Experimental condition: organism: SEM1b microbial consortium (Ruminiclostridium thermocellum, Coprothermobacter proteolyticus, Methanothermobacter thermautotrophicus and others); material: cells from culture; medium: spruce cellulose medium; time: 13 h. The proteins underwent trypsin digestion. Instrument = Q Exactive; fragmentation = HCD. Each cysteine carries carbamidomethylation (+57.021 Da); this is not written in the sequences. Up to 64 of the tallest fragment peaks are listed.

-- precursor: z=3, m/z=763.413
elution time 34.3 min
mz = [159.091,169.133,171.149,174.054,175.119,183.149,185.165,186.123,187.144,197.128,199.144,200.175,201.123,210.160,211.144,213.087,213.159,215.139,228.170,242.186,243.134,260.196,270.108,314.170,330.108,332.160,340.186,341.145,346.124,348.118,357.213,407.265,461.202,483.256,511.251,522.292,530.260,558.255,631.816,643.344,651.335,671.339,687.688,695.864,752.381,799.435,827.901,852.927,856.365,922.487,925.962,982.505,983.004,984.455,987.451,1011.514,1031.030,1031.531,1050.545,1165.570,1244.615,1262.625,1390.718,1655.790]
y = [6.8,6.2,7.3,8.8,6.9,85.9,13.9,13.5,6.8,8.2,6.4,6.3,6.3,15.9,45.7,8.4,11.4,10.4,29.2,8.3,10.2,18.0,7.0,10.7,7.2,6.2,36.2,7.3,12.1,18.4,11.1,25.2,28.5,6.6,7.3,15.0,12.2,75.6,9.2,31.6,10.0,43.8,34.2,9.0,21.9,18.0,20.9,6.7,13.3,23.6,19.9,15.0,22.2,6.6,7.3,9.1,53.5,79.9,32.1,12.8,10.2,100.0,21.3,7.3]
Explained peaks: 260.196: y2; 407.265: y3; 522.292: y4; 651.335: y5; 752.381: y6; 922.487: y8; 1050.545: y10; 1165.570: y11; 1262.625: y12; 631.816: y12 2+; 1390.718: y13; 695.864: y13 2+; 925.962: y16 2+; 982.505: y17 2+; 1031.030: y18 2+; 687.688: y18 3+; 228.170: b2; 242.186: y2-H2O; 1244.615: y12-H2O; 852.927: y15-NH3 2+; 210.160: b2-H2O; 211.144: b2-NH3; 200.175: a2; 169.133: int. VP-CO; 187.144: int. LT-CO; 197.128: int. VP; 213.087: int. PD; 215.139: int. LT; 243.134: int. LE; 270.108: int. PDG; 330.108: int. EW(+31.99)-H2O; 332.160: int. W(+31.99)I; 340.186: int. PLE; 341.145: int. PDGA; 346.124: int. TED; 348.118: int. EW(+31.99); 461.202: int. LEW(+31.99); 511.251: int. PDGAGL; 558.255: int. PLEW(+31.99); 671.339: int. PLEW(+31.99)I; 799.435: int. PLEW(+31.99)IK; 159.091: immonium W; 983.004: y17 2+ isotope; 1031.531: y18 2+ isotope
First choice: KVPLEW(+31.99)IKPDGAGLTEDFIK
Conf.: 0.85
Alternatives: another sequence or form (0.15)
Modifications: dioxidation on W6; Calculated mass: 2287.2100 Da; Share of listed intensity explained: 77%; Cleavages seen: 13 of 19; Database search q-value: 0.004; Source protein: Pyrophosphate--fructose 6-phosphate 1-phosphotransferase (pfp, A3DCA6); Location: 365-384; Protein's organism: Acetivibrio thermocellus; Neutral mass: 2287.217 Da; Order taken from the database: K1-V2, E5-I7, G11-A12, G13-L14, I19-K20